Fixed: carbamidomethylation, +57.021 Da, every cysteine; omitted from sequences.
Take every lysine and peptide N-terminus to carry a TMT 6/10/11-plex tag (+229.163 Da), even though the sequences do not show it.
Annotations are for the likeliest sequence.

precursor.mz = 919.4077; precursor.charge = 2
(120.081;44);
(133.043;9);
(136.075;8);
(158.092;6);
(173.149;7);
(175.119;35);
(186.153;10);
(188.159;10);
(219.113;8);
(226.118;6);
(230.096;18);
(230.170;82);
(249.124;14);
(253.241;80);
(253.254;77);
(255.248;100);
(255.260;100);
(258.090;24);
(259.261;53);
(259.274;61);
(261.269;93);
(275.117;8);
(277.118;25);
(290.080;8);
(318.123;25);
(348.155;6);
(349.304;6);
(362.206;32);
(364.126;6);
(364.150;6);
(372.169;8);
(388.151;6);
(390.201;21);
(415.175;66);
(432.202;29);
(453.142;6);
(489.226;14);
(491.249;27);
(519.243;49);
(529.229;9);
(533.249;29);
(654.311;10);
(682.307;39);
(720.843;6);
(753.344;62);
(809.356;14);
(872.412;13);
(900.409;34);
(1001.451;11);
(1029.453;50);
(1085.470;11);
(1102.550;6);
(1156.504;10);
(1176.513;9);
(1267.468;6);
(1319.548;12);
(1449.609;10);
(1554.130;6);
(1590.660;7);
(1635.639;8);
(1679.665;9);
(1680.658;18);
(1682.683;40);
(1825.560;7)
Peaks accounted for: 120.08 Imm-F; 133.04 Imm-C(cam); 136.08 Imm-Y; 158.09 y1-NH3; 175.12 y1; 230.17 whole tag; 318.12 y2-NH3; 348.16 internal AFE; 362.21 a1; 364.15 internal EYA; 390.20 b1; 415.18 y3-NH3; 432.20 y3; 491.25 a2; 519.24 b2; 533.25 y4; 654.31 a3; 682.31 b3; 753.34 b4; 809.36 y6; 872.41 a5; 900.41 b5; 1029.45 b6; 1085.47 y8; 1156.50 y9; 1176.51 b7
Call: CEYAFEFETPCR (99%)
Precursor error: -0.3 ppm
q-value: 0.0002
Observed mass: 1836.801 Da

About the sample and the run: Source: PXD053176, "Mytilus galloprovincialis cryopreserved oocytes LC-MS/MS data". The biological source of the sample is Mytilus galloprovincialis. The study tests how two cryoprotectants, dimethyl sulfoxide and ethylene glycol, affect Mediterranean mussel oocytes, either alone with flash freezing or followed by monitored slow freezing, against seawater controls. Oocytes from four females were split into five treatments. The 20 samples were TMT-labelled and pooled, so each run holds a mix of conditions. Recorded for this sample: material: oocytes; multiplexed conditions: seawater control, DMSO 1.5 M, ethylene glycol 1.5 M, each cryoprotectant with flash freezing or monitored slow freezing; fraction: 3. The protease here was trypsin. The spectra were recorded on LTQ Orbitrap Elite.